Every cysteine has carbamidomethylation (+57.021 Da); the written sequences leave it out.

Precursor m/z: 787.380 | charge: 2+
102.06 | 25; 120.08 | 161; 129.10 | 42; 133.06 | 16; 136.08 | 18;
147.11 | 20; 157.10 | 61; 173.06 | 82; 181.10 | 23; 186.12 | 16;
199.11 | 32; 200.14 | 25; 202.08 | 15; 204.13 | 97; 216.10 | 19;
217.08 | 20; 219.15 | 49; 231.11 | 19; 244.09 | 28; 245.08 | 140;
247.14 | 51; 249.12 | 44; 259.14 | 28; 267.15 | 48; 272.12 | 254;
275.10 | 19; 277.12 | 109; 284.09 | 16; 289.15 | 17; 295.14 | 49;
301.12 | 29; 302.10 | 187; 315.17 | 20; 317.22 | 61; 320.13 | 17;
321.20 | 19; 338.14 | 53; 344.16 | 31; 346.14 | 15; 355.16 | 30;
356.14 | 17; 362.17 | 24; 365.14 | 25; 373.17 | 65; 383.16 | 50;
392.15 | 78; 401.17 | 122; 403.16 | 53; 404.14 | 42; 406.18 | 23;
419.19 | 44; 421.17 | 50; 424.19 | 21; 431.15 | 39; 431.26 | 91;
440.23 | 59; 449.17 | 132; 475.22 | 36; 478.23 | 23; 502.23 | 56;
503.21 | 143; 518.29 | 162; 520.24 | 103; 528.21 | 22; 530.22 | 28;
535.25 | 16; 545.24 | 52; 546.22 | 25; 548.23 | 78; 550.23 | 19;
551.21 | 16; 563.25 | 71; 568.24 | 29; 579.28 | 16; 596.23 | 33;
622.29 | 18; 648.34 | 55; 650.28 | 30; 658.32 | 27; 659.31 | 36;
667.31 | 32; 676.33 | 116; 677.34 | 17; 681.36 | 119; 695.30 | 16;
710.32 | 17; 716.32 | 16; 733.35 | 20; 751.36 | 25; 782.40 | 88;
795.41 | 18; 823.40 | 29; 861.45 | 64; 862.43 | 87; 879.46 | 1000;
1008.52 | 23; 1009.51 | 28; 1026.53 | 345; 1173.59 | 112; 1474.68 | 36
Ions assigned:
120.08,immonium F
129.10,a2+
136.08,immonium Y
147.11,y1+
157.10,b2+
173.06,int GD
181.10,int PT-H2O
186.12,y2-H2O+
199.11,int PT
202.08,int SN
204.13,y2+
217.08,int DQ(+0.98)-CO
245.08,int DQ(+0.98)
249.12,int Q(+0.98)F-CO
267.15,int FF-CO
272.12,b3+
277.12,int Q(+0.98)F
295.14,int FF
302.10,int GDQ(+0.98)
315.17,int SNL
317.22,y3+
344.16,int PTY-H2O
362.17,int PTY
365.14,int YSN
373.17,a4+
383.16,b4-H2O+
392.15,int DQ(+0.98)F
401.17,b4+
424.19,int Q(+0.98)FF
431.26,y4+
440.23,y8++
449.17,int GDQ(+0.98)F
478.23,int YSNL
518.29,y5+
520.24,a5+
530.22,b5-H2O+
548.23,b5+
563.25,int PTYSN
667.31,a6+
676.33,int PTYSNL
681.36,y6+
695.30,b6+
782.40,y7+
861.45,y8-H2O+
862.43,y8-NH3+
879.46,y8+
1008.52,y9-H2O+
1009.51,y9-NH3+
1026.53,y9+
1173.59,y10+
1474.68,y13+
Assignment: VGDQ(+0.98)FFPTYSNLGK
P(correct): 0.99
Alternative assignments: none found
Mods: deamidation on Q4
Calculated mass: 1572.7460 Da
Explained intensity: 76%
From protein: Merozoite surface protein MSA180 (PF3D7_1014100, Q8IJQ4)
Location: 783-796
Organism: Plasmodium falciparum
Order taken from the database: none

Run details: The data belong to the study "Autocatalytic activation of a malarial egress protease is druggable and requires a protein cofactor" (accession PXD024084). The sample was obtained from Plasmodium falciparum 3D7. Sample conditions: material: schizonts (in human erythrocytes); extract: anti-HA immunoprecipitate, SDS-PAGE gel band; fraction: gel band J. Protein cleavage by trypsin. Mass spectrometer: Orbitrap Fusion Lumos. Fragmentation method: HCD.